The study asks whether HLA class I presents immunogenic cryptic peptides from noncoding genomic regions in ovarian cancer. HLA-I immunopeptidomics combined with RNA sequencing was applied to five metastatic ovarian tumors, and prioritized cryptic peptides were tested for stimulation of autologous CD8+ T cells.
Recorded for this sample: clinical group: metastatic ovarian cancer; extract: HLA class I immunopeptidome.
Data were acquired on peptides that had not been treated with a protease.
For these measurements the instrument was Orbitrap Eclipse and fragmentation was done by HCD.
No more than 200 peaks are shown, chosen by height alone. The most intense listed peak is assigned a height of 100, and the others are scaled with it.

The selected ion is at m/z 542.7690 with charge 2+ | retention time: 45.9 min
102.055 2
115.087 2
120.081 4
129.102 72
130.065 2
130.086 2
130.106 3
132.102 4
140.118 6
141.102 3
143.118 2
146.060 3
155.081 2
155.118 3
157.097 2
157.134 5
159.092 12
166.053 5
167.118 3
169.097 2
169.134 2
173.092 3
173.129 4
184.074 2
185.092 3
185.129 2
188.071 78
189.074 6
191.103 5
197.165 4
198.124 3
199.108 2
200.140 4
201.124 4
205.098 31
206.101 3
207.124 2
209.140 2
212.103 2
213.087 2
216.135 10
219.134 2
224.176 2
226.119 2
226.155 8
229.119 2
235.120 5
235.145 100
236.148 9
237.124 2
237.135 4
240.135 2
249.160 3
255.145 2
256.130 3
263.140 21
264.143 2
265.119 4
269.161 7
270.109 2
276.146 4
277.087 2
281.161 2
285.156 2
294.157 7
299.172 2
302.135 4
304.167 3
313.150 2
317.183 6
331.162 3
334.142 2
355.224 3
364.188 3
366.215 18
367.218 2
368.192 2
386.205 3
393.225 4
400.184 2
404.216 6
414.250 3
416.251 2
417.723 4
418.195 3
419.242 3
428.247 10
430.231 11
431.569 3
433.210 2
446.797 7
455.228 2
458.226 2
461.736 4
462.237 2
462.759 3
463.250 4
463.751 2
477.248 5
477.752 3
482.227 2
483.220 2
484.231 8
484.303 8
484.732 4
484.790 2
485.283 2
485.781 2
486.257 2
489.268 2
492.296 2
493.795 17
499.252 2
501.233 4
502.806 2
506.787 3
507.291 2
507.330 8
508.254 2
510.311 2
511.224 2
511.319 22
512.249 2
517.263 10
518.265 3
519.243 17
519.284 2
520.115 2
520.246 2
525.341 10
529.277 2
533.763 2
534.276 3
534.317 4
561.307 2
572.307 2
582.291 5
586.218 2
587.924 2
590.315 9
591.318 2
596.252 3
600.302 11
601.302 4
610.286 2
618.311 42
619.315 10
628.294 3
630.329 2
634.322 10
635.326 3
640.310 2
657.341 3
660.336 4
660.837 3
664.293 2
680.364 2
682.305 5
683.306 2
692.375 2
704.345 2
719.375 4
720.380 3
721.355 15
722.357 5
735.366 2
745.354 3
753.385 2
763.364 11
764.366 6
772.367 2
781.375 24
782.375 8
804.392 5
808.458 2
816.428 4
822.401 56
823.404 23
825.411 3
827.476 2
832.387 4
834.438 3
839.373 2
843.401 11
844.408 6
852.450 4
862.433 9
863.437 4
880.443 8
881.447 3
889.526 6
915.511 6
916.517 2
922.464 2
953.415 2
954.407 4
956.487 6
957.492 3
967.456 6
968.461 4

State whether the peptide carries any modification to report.
Nope.

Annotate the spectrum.
205.098: y1; 304.167: y2; 634.322: y5; 721.355: y6; 822.401: y7; 263.140: b2; 364.188: b3; 781.375: b7; 880.443: b8; 804.392: y7-H2O; 967.456: y8-H2O; 484.231: y8-H2O++; 433.210: b4-H2O; 561.307: b5-H2O; 763.364: b7-H2O; 862.433: b8-H2O; 235.145: a2; 753.385: a7; 852.450: a8; 533.763: p-H2O++; 299.172: int(TSK-H2O); 302.135: int(SDV); 313.150: int(KSD-H2O); 317.183: int(TSK); 331.162: int(KSD); 404.216: int(TSKS); 418.195: int(SKSD); 430.231: int(KSDV); 159.092: immonium W; 206.101: y1 isotope; 236.148: a2 isotope; 264.143: b2 isotope; 484.732: y8-H2O++ isotope; 635.326: y5 isotope; 722.357: y6 isotope; 764.366: b7-H2O isotope; 782.375: b7 isotope; 823.404: y7 isotope; 863.437: b8-H2O isotope; 881.447: b8 isotope; 968.461: y8-H2O isotope

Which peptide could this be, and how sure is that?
{"VYTSKSDVW": "very strong"}

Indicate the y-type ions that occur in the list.
y1, y2, y5, y6 and y7.

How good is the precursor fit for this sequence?
The calculated m/z equals 542.7691; accordingly, the error equals -0.2 ppm.

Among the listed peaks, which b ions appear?
b2, b3, b7 and b8.